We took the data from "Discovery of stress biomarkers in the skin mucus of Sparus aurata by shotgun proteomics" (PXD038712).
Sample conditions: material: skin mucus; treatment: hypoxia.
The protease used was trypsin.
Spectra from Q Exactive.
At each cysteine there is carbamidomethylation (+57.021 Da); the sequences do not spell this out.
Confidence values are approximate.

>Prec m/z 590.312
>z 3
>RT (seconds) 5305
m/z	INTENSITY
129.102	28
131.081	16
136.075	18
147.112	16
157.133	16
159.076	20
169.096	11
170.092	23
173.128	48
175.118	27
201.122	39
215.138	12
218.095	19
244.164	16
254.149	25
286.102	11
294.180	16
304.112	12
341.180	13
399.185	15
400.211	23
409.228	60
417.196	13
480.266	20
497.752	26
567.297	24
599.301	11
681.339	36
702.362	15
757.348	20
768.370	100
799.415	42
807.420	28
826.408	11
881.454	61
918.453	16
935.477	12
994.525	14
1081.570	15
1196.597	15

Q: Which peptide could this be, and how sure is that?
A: ASLSLTDSLLSNSAPHR
Match confidence: 99%

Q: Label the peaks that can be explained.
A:
ion	m/z
a2	131.081
b2	159.076
int. AP	169.096
int. SL-CO	173.128
y1	175.118
int. SL	201.122
int. LT	215.138
a3	244.164
b3-H2O	254.149
int. TDS-H2O	286.102
int. TDS	304.112
y3	409.228
int. SLTD	417.196
y4	480.266
y5	567.297
y6	681.339
y7	768.370
y8	881.454
y10	1081.570
y11	1196.597

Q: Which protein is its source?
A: Echinoderm microtubule-associated protein-like 4 (LOC115597163, A0A671XXX1), residues 891 to 907.

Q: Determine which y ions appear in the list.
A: y1, y3, y4, y5, y6, y7, y8, y10 and y11.

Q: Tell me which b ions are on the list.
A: b2.